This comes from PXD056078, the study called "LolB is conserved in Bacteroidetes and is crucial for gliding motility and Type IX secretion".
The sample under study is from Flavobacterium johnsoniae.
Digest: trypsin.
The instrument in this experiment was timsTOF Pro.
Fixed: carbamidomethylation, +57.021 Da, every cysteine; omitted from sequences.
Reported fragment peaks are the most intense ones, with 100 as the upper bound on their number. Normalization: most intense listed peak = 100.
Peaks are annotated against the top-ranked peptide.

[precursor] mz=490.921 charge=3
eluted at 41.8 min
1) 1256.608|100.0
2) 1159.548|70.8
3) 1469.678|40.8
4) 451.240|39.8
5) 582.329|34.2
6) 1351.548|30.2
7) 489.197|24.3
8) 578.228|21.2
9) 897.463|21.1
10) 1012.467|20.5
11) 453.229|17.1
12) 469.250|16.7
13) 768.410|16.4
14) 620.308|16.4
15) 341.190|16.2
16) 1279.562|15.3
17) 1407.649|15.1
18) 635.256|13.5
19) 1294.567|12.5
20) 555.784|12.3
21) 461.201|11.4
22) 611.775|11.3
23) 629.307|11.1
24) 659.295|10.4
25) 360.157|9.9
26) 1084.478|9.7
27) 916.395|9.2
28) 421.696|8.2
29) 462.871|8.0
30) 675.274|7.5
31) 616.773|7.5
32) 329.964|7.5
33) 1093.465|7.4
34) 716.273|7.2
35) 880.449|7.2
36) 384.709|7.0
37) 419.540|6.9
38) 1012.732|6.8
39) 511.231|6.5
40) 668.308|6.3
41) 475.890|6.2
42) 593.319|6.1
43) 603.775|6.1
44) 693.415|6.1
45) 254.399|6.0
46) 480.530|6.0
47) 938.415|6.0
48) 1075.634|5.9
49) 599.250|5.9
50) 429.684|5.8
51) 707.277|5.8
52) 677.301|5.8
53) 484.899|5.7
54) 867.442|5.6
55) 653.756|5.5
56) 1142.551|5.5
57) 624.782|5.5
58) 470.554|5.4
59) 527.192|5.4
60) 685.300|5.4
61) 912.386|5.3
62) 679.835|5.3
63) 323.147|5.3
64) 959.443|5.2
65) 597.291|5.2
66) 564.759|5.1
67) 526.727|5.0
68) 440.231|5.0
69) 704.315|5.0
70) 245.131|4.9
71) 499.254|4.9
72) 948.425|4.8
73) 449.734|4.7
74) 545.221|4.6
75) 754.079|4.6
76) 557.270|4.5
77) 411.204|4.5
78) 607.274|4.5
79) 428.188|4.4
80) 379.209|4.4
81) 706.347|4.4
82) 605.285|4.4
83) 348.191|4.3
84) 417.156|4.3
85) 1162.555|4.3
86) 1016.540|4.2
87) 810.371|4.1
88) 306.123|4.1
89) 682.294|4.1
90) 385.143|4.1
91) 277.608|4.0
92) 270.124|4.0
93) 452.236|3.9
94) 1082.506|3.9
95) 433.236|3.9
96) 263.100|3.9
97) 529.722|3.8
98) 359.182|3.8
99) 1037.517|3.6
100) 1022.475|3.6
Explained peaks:
- y10, 1256.61
- y9, 1159.55
- y4-H2O, 451.24
- y5, 582.33
- internal PFDE, 489.20
- y7, 897.46
- y8, 1012.47
- y4, 469.25
- y6, 768.41
- y3, 341.19
- internal TPFD, 461.20
- internal PFDEW, 675.27
- y6 2+, 384.71
- y10 3+, 419.54
- internal QHG, 323.15
- y7-H2O 2+, 440.23
- internal EWIQ, 557.27
- internal IQH, 379.21
Best hit: LTPFDEWIQHGK
Est. probability: 99%
Bond coverage: 8 of 11
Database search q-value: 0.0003
Measured neutral mass: 1469.741 Da
Order not shown by the fragments: L1-T2, H10-K12